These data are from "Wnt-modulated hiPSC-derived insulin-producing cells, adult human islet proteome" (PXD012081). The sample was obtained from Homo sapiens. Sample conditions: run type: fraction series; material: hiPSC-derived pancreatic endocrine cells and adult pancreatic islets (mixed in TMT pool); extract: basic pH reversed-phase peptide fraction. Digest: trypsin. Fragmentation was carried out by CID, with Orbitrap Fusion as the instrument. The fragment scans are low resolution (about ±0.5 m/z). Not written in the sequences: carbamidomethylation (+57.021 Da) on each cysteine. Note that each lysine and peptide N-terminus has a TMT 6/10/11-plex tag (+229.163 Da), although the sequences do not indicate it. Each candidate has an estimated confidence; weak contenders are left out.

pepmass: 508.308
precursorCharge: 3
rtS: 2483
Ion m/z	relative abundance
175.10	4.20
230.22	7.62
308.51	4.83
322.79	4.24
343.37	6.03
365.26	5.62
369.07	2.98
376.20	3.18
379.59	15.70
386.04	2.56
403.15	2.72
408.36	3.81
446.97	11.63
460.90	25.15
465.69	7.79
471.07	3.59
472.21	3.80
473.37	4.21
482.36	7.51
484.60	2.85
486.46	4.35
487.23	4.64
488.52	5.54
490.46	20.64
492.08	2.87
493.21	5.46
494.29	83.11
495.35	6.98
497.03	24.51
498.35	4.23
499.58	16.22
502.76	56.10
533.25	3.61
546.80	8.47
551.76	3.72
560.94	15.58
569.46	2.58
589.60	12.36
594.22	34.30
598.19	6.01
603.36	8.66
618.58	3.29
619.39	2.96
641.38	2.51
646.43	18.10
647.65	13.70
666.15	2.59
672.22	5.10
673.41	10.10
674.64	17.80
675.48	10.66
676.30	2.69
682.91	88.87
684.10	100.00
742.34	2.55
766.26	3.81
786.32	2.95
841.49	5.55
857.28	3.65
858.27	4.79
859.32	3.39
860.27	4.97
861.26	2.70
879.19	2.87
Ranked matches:
#1 GKLYSLGNGR (confidence 98%)
Chemical formula: C62[13C]8H117N17[15N]2O18; Calculated mass: 1521.9033 Da; Cleavages seen: 6 of 9; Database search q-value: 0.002; Protein's organism: Homo sapiens; Observed mass: 1521.902 Da
Annotated peaks:
| m/z | ion |
|---|---|
| 175.10 | y1 |
| 403.15 | y4 |
| 603.36 | y6 |
| 766.26 | y7 |
| 379.59 | b3++ |
| 460.90 | b4++ |
| 560.94 | b6++ |
| 589.60 | b7++ |
| 646.43 | b8++ |